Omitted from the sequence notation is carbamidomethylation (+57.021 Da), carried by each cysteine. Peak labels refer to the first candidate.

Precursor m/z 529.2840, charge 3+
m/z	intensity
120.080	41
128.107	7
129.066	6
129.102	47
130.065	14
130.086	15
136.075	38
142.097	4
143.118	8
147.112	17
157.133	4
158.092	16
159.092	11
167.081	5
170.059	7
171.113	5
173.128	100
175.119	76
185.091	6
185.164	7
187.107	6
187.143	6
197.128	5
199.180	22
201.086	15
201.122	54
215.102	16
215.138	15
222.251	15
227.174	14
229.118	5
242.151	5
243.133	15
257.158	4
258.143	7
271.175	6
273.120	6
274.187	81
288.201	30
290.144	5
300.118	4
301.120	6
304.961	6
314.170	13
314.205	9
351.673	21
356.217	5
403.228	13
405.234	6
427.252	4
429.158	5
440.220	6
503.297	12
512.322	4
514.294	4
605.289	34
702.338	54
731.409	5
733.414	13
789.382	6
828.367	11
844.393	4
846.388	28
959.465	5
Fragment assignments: 143.118 (internal LG-CO) | 158.092 (y1-NH3+) | 167.081 (internal SP-H2O) | 171.113 (internal LG) | 173.128 (a2+) | 175.119 (y1+) | 185.091 (internal SP) | 187.107 (internal DV-CO) | 199.180 (internal LL-CO) | 201.086 (internal EA) | 201.122 (b2+) | 215.102 (internal DV) | 215.138 (internal LE-CO) | 227.174 (internal LL) | 243.133 (internal LE) | 257.158 (y2-NH3+) | 258.143 (internal LGS) | 274.187 (y2+) | 314.170 (internal LEA) | 314.205 (b3+) | 351.673 (y6++) | 356.217 (internal LLE) | 427.252 (internal LLEA) | 429.158 (internal PSED) | 605.289 (y5+) | 702.338 (y6+) | 789.382 (y7+) | 828.367 (y8-H2O+) | 846.388 (y8+) | 959.465 (y9+)
Rank 1: TVLLEALGSPSEDVR
Estimated confidence: very high, 99%
Calculated monoisotopic mass: 1584.8359 Da; Mass error: -3.6 ppm; Intensity explained: 63%; Backbone bonds with an ion: 9 of 14; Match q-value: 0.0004; Observed mass: 1584.830 Da; Order not shown by the fragments: T1-V2, L4-A6, S11-D13

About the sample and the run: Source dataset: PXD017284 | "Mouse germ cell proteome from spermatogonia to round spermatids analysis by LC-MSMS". The sample derives from Mus musculus. Experimental condition: material: male germ cells; fraction: fraction 1. Digested with trypsin. Run on Q Exactive HF, fragmented with HCD.